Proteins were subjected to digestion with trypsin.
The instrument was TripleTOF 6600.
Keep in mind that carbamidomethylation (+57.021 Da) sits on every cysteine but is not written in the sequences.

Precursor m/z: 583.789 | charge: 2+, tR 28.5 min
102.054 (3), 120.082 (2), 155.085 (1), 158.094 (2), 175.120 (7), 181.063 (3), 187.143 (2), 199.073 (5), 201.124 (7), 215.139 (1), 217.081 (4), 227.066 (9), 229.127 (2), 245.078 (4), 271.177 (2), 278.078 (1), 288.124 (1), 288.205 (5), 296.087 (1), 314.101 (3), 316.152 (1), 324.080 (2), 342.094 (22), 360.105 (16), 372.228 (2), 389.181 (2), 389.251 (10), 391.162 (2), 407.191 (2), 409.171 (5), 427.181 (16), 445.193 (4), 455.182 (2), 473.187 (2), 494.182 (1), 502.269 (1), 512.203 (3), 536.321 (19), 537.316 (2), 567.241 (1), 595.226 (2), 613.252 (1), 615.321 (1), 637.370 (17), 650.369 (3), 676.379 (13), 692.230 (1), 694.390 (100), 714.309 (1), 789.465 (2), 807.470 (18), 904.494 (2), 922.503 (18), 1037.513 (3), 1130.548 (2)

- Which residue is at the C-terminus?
  Arginine (R)

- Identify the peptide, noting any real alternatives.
  EDDIGTFTIR, probability 0.99

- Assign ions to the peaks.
  694.390: y6, 342.094: b3-18, 536.321: y4, 807.470: y7, 922.503: y8, 637.370: y5, 360.105: b3, 676.379: y6-18, 389.251: y3, 227.066: b2-18, 175.120: y1, 288.205: y2, 445.193: a4, 245.078: b2, 217.081: a2, 512.203: b5-18, 102.054: a1, 187.143: internal TI-28, 271.177: y2-17, 455.182: b4-18, 120.082: immonium F, 904.494: y8-18, 158.094: y1-17, 372.228: y3-17, 407.191: internal GTFT, 473.187: b4, 789.465: y7-18, 613.252: b6-18, 215.139: internal TI

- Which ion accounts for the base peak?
  The peak at m/z 694.390 comes from y6, that is, the last 6 residues (GTFTIR), charge 1+.